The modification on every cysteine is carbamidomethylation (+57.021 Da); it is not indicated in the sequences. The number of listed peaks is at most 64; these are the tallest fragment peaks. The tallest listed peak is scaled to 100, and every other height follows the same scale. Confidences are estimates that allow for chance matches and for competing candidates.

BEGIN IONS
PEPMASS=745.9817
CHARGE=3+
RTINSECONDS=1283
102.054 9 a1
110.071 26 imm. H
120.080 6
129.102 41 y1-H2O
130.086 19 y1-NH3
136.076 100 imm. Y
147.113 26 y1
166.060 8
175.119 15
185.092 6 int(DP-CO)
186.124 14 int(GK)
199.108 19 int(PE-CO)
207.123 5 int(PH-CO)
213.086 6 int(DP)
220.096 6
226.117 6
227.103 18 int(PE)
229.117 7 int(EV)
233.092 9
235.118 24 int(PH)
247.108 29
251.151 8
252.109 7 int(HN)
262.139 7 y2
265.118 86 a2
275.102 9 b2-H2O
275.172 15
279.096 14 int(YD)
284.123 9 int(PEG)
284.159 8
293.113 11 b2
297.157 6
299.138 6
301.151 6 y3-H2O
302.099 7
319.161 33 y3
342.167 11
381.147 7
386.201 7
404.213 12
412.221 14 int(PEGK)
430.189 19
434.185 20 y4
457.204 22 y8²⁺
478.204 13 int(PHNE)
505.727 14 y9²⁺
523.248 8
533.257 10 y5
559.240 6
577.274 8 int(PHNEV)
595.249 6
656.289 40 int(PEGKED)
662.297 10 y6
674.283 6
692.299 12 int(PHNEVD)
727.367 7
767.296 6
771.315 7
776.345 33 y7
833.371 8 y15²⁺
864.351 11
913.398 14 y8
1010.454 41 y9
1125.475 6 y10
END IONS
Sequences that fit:
- EYYDPEGKEDPHNEVDGDK 99%
Modifications: none; Monoisotopic mass: 2234.9240 Da; Precursor error: -0.3 ppm; Explained intensity: 76%; Backbone bonds with an ion: 12 of 18; Measured neutral mass: 2234.923 Da; Residues the ladder does not order: E1-Y2, Y3-D4, P5-E9

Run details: Recorded for this sample: run type: standard. Peptide fragmentation: HCD. Source: synthetic peptides.